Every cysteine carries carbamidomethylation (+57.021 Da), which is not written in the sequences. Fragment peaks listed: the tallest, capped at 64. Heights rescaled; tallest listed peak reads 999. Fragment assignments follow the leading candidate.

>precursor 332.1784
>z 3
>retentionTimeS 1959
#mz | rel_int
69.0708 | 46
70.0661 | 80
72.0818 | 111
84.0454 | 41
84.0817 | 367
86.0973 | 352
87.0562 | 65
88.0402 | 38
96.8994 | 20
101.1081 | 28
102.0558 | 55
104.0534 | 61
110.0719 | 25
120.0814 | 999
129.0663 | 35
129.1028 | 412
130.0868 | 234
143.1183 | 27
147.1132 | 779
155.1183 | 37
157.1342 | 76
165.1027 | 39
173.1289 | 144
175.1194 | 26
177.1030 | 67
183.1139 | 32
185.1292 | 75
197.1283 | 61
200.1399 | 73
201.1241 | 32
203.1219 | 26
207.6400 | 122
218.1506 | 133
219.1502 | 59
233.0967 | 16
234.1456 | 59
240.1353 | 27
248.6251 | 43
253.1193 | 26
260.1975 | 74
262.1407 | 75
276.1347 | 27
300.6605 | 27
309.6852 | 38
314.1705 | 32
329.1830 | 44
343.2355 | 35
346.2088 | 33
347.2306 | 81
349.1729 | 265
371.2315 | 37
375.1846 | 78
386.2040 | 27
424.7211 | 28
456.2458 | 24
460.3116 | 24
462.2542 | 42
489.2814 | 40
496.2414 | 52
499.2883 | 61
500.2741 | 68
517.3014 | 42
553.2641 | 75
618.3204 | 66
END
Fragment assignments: 147.1132 is y(1) +K, 262.1407 is y(2) +D, 349.1729 is y(3) +S, 496.2414 is y(4) +F, 248.6251 is y(4)^2, 553.2641 is y(5) +G, 200.1399 is b(2) +AK, 329.1830 is b(3) +E, 499.2883 is b(5) +IG, 129.1028 is y(1)-H2O, 130.0868 is y(1)-NH3, 183.1139 is b(2)-NH3, 371.2315 is internal KEI, 84.0454 is immonium E-H2O, 84.0817 is immonium K-NH3, 86.0973 is immonium L/I, 88.0402 is immonium D, 101.1081 is immonium K, 102.0558 is immonium E, 120.0814 is immonium F
Rank 1: AKEIGFSDK - 99%
Mass error: +0.3 ppm
Intensity explained: 64%
Bond coverage: 7 of 8
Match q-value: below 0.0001
Organism: Mus musculus
Precursor neutral mass: 993.513 Da

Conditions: The sample was taken from Mus musculus. Conditions of this sample: material: primary hepatocytes; genotype: liver-specific Cluh knockout. Proteolysis was carried out with trypsin. For these measurements the instrument was Q Exactive and fragmentation was done by HCD.